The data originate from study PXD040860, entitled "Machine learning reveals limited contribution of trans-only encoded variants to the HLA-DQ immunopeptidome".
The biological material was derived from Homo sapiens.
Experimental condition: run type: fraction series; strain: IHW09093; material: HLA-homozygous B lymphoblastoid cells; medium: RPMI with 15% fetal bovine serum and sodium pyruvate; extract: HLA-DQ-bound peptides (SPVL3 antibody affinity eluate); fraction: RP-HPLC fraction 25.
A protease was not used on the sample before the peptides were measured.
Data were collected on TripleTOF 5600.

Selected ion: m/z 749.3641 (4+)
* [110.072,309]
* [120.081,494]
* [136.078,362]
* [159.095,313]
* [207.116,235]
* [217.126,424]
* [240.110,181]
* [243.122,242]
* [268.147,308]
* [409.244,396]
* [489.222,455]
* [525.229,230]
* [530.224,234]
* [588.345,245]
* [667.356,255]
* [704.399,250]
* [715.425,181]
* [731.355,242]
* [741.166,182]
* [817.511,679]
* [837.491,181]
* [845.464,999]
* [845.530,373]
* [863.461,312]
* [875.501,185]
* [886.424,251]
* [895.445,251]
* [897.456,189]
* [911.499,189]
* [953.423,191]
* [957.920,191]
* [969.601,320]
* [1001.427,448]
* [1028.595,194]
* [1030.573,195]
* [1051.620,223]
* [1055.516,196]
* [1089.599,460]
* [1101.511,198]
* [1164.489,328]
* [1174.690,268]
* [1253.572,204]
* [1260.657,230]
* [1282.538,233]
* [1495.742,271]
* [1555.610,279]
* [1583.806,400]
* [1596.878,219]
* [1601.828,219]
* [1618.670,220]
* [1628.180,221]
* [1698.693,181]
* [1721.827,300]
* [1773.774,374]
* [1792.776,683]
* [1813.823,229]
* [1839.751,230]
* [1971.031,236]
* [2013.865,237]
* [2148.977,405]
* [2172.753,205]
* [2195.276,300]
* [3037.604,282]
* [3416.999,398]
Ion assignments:
- y8, 1001.427
- y9 +Y, 1164.489
- y15, 1792.776
- y16^2+ +L, 953.423
- b8, 1089.599
- imm H, 110.072
- imm F, 120.081
- imm Y, 136.078
Match: RKFHYLPFLPSTEDVYDCRVEHWG - low
Measured neutral mass: 2993.427 Da